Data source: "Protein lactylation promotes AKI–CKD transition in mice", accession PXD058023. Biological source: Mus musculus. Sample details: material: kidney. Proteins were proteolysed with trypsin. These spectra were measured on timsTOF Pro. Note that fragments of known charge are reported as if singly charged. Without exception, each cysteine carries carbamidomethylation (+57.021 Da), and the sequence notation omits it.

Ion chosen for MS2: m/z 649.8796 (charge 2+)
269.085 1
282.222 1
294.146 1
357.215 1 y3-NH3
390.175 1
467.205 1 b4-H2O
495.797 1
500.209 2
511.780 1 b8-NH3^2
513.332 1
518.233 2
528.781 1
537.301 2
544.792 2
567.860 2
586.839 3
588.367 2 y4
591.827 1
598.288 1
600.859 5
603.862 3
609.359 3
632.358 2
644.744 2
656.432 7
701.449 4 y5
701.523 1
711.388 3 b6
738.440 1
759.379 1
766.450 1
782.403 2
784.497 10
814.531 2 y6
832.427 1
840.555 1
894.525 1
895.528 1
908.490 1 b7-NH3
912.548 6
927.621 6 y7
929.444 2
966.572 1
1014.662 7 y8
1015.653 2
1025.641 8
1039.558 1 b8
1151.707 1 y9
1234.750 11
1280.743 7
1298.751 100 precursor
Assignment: M[Oxidation]HSLLIK[hydroxyisobutyryl]NLK, about even
Neutral mass: 1297.745 Da